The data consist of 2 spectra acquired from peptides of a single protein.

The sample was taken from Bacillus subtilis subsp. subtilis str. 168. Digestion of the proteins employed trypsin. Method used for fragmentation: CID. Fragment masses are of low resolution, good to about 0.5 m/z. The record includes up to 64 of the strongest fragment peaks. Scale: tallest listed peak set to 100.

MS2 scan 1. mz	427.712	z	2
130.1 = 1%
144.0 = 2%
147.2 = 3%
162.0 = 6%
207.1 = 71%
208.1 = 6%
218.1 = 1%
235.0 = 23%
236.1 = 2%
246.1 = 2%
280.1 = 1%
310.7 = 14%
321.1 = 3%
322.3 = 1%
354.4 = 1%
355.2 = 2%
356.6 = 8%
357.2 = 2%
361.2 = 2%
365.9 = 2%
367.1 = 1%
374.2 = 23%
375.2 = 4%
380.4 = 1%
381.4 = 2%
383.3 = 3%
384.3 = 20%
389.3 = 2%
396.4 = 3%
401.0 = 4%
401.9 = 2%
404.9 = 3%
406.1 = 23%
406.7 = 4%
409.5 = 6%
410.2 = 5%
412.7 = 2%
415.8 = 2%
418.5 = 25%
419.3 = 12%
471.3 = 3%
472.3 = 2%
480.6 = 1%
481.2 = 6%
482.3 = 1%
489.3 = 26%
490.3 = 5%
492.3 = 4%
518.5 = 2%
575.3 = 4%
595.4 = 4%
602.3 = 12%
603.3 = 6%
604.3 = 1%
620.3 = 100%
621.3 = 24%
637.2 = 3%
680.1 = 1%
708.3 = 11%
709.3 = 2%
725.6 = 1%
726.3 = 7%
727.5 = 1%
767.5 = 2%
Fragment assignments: [(147.2, "y1"), (207.1, "a2"), (235.0, "b2"), (310.7, "y5²⁺"), (374.2, "y3"), (375.2, "y3+i"), (384.3, "y6²⁺"), (418.5, "precursor-H2O²⁺"), (471.3, "y4-H2O"), (481.2, "b4"), (482.3, "b4+i"), (489.3, "y4"), (490.3, "y4+i"), (602.3, "y5-H2O"), (620.3, "y5"), (621.3, "y5+i"), (637.2, "b5"), (708.3, "b6"), (709.3, "b6+i")]
Match: SFMDRAK
Reliability: secure, 99%

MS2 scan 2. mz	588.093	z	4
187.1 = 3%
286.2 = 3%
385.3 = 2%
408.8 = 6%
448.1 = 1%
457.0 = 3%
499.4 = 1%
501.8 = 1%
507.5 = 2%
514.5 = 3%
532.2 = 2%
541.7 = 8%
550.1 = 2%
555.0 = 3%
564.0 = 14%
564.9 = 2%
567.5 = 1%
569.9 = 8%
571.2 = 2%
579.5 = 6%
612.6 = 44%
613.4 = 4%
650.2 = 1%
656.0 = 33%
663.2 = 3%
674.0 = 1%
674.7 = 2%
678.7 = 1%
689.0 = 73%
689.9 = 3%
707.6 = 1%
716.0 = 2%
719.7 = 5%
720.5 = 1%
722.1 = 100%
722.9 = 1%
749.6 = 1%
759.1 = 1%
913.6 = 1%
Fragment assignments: [(187.1, "b2"), (286.2, "b3"), (408.8, "y12³⁺"), (457.0, "b8²⁺"), (564.0, "y11²⁺ or b10²⁺"), (569.9, "y16³⁺"), (612.6, "y12²⁺ or b11²⁺"), (656.0, "y18³⁺"), (663.2, "y13²⁺"), (689.0, "y19³⁺"), (719.7, "y14²⁺"), (722.1, "y20³⁺")]
Match: GEVVEELRLTPVAARLGELLGK
Reliability: secure, 99%

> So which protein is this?
Phosphoglycerate kinase (pgk, P40924).

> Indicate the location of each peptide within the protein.
GEVVEELRLTPVAARLGELLGK (65-86), SFMDRAK (248-254).

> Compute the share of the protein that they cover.
covered=29; length=394 residues; coverage=7%